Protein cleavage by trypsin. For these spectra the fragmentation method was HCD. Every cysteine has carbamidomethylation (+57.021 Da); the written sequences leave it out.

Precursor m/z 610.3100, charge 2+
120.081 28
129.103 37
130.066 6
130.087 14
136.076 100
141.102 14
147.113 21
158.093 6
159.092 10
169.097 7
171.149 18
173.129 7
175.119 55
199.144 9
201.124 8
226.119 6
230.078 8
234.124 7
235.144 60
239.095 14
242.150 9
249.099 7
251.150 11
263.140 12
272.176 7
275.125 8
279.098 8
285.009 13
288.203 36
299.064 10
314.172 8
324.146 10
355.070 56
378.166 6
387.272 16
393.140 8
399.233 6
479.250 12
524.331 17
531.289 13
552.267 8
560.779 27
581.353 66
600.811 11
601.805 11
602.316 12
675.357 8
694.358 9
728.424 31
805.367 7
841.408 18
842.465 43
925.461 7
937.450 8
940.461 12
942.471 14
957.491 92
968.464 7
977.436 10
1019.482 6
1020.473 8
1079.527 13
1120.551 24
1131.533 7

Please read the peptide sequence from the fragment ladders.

For precursor m/z 610.3100 and charge 2+: neutral mass 1218.605 Da.

From a start of water plus a proton (19.018), the y ions read from the C-terminal end:
y1 175.119: +156.101 = R
y2 288.203: +113.084 = L/I
y3 387.272: +99.069 = V
y4 524.331: +137.059 = H
y5 581.353: +57.022 = G
y6 728.424: +147.071 = F
y7 842.465: +114.041 = N
y8 957.491: +115.026 = D
y9 1120.551: +163.060 = Y
The whole peptide (MH+) lies 99.06 above the last y ion, matching V

b ladder, read from the N-terminal end, beginning with a proton (1.007):
b2 263.140: +262.133 = possibly V + Y (order not shown)
b3 378.166: +115.026 = D

Result: VYDNFGHVIR, 1218.615 Da (calculated). These steps cannot tell L from I.

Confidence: 90%
Fragment ions:
120.081: immonium F
136.076: immonium Y
158.093: y1-NH3
175.119: y1
230.078: int(DN)
235.144: a2
263.140: b2
279.098: int(YD)
288.203: y2
378.166: b3
387.272: y3
393.140: int(YDN)
479.250: y8^2
524.331: y4
552.267: y9-NH3^2
560.779: y9^2
581.353: y5
601.805: precursor-NH3^2
728.424: y6
842.465: y7
940.461: y8-NH3
957.491: y8
1120.551: y9